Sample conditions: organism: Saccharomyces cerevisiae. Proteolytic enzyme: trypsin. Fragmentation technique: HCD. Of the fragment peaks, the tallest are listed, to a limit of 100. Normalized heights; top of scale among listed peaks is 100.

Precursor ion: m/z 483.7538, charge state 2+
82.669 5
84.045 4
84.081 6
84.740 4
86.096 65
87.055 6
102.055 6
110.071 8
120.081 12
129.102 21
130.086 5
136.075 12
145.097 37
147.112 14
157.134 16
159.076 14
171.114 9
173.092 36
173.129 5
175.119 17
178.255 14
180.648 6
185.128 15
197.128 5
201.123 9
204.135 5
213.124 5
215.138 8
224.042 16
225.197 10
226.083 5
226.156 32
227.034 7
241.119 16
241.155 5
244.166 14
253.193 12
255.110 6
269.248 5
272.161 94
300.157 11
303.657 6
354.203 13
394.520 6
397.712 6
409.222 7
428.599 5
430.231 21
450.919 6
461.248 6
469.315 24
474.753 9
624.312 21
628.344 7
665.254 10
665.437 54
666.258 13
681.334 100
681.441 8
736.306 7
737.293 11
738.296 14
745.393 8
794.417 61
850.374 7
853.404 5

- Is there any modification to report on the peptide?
  No, none.

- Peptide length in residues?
  Residue count: 9.

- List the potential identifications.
  TAIGSQSFR
P(correct): 99%

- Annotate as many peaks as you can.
  y1: 175.119
y3: 409.222
y5: 624.312
y6: 681.334
y7: 794.417
y7^2+: 397.712
b2: 173.092
b5: 430.231
y5-H2O^2+: 303.657
a2: 145.097
precursor-H2O^2+: 474.753
imm Q-NH3: 84.045
imm L/I: 86.096
imm F: 120.081

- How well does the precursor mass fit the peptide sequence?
  Calc. m/z 483.7538, error 0.0 ppm.

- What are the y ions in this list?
  y1, y3, y5, y6 and y7.

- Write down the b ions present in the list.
  b2 and b5.